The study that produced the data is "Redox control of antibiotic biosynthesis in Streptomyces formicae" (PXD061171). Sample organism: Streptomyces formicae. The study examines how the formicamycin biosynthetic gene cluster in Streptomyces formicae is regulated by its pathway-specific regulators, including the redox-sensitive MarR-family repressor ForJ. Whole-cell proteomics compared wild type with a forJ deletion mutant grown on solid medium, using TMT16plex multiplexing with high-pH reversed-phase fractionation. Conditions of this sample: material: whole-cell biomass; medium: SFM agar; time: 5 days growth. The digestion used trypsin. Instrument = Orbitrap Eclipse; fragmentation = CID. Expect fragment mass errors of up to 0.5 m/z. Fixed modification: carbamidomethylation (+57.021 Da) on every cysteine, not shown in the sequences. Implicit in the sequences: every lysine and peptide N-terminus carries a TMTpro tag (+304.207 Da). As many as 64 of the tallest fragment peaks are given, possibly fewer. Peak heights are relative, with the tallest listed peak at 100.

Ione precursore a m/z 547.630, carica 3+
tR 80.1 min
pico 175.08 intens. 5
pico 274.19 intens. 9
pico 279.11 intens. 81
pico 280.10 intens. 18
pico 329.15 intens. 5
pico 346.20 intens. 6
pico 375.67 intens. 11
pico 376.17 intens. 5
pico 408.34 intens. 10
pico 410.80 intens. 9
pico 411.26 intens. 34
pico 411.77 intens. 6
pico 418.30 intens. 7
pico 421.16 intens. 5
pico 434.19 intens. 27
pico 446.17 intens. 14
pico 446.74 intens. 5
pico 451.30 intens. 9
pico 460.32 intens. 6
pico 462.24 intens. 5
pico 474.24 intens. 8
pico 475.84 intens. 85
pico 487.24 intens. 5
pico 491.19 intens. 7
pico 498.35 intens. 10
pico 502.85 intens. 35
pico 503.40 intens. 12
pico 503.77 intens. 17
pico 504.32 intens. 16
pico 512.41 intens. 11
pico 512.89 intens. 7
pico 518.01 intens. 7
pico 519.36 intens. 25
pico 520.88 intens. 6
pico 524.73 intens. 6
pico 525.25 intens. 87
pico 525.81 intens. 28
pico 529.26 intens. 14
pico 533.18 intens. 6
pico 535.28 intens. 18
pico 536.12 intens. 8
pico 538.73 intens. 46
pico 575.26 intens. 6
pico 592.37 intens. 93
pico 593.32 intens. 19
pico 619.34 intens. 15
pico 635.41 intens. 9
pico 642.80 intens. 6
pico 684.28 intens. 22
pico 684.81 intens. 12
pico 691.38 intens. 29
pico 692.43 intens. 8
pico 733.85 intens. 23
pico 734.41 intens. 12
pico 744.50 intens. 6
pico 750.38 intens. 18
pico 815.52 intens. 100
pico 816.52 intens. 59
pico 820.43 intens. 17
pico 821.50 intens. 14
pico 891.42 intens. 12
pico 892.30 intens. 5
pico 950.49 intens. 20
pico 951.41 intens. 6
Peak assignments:
ion	m/z
y1	175.08
y2	274.19
y6^2	346.20
y7^2	410.80
b1	418.30
y3	421.16
y8^2	446.17
b6^2	475.84
y9-H2O^2	502.85
a2	504.32
b7^2	525.25
y4	535.28
y4 iso1	536.12
y5-NH3	575.26
y5	592.37
y5 iso1	593.32
b3	619.34
b10^2	684.28
y6	691.38
y6 iso1	692.43
b11^2	733.85
b4	750.38
y7	820.43
y8	891.42
y8 iso1	892.30
b6	950.49
b6 iso1	951.41
Best match: LNSMAEVGNFVR, 99%
Matched intensity: 48% | Cleavages seen: 10 of 11 | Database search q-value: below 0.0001 | Neutral mass: 1639.868 Da